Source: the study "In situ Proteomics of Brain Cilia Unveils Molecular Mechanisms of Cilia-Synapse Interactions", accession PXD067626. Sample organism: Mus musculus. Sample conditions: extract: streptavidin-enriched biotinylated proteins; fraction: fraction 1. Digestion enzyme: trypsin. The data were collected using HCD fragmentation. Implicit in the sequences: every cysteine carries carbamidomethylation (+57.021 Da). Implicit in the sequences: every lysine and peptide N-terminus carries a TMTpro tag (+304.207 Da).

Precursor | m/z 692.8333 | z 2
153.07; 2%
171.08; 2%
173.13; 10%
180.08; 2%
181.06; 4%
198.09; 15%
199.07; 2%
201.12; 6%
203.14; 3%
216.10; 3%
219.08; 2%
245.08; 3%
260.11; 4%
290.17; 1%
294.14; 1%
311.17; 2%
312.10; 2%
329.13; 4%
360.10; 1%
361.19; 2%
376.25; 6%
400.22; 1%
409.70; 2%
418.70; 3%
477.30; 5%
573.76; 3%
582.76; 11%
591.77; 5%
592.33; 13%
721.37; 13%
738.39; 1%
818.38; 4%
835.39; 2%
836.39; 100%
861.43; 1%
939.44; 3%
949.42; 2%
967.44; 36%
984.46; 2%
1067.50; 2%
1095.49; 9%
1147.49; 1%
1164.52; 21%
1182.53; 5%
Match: ATDEDMQSLA
Reliability: 99%
Error: +0.6 ppm
Explained intensity: 83%
Bonds covered: 8 of 9
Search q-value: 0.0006
Protein: EH domain-binding protein 1 (Ehbp1, Q69ZW3)
Residues: 164-173
Measured neutral mass: 1383.652 Da
Specificity: one end was not made by the enzyme
Order taken from the database: L9-A10
Peak assignments: b5 836.39, b6 967.44, b8-18 1164.52, internal-QS-18 198.09, b3 592.33, b4 721.37, internal-SL-28 173.13, b7 1095.49, b1 376.25, internal-SL 201.12, b2 477.30, b8 1182.53, b5-18 818.38, internal-MQ 260.11, y2 203.14, a6 939.44, internal-DE 245.08, internal-QS 216.10, a7 1067.50, b6-18 949.42, internal-DED 360.10, y3 290.17, y4-18 400.22